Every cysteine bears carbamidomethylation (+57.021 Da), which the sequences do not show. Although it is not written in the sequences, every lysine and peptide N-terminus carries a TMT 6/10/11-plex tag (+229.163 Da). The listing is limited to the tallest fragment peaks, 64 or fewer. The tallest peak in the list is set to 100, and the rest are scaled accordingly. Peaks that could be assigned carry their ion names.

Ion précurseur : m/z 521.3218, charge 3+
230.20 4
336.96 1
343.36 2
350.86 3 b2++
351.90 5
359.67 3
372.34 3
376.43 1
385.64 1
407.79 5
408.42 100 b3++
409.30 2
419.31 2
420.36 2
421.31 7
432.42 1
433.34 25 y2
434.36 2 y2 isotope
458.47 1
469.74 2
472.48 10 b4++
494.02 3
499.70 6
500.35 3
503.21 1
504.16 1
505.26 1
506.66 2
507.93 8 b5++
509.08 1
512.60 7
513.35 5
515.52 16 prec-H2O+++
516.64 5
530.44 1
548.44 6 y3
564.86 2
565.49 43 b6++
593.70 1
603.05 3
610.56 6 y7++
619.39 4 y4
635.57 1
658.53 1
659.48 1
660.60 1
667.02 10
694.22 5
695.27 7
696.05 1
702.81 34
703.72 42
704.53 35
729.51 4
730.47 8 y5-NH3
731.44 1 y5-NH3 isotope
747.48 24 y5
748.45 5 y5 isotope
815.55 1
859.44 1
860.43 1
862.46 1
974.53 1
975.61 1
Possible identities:
- LKDQADGK (confident, 99%)
Formula: C60[13C]12H123N14[15N]3O20
Share of listed intensity explained: 53%
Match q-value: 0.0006
Protein match: Monofunctional C1-tetrahydrofolate synthase, mitochondrial (MTHFD1L, Q6UB35)
Protein's organism: Homo sapiens

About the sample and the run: Species: Homo sapiens. The sample was digested using trypsin. Peptides were fragmented with CID and the spectra were recorded on Orbitrap Fusion Lumos. Expect fragment mass errors of up to 0.5 m/z.